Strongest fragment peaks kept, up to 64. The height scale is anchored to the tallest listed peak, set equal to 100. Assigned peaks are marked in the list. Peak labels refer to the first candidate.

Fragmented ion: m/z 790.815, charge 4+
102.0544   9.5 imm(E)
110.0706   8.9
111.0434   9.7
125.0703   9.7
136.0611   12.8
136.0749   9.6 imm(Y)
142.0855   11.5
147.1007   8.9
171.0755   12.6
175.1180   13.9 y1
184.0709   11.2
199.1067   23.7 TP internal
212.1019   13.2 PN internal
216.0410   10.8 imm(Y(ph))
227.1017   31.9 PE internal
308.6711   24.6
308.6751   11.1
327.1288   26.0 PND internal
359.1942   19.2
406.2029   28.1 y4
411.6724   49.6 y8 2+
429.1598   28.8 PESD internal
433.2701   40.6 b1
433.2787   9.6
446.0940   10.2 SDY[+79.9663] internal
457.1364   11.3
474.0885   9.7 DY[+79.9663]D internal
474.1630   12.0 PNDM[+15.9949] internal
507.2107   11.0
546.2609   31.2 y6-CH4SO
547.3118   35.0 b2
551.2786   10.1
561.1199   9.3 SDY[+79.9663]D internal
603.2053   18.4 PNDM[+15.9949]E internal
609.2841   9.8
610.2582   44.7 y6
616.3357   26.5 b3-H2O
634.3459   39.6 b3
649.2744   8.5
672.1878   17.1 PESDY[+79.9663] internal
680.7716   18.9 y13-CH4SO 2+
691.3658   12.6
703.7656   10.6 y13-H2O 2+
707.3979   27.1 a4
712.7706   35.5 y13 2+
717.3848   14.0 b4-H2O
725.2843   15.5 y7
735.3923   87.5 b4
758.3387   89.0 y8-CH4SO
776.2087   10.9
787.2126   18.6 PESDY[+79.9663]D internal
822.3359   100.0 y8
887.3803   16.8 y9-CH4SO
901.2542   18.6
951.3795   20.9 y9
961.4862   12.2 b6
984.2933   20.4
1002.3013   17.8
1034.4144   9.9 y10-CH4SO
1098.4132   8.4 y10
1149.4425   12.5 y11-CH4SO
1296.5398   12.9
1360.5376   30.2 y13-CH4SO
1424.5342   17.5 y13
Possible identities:
1) [+304.2071]-QNSTPESDY[+79.9663]DNTPNDM[+15.9949]EPDGM[+15.9949]GSSR - 65%
2) [+304.2071]-QNSTPESDYDNT[+79.9663]PNDM[+15.9949]EPDGM[+15.9949]GSSR - 20%
3) [+304.2071]-QNSTPES[+79.9663]DYDNTPNDM[+15.9949]EPDGM[+15.9949]GSSR - 10%
The peaks do not settle the modification site.
Protein match: ARF GTPase-activating protein GIT2 (GIT2, Q14161); Residues: 584-608

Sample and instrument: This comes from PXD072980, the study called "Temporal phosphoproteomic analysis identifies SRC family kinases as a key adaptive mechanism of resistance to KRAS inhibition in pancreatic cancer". Taxonomy: Homo sapiens. The study asks how KRAS-mutant pancreatic cancer cells adapt to (K)RAS inhibitors, using temporal phosphotyrosine profiling after treatment of cell lines and patient-derived models. Treatment time points are multiplexed with TMT, so each run holds several conditions of one model. Sample conditions: material: pancreatic cancer cells. Cleavage enzyme: trypsin. Tandem mass spectra were obtained on Orbitrap Exploris 480 by means of HCD fragmentation.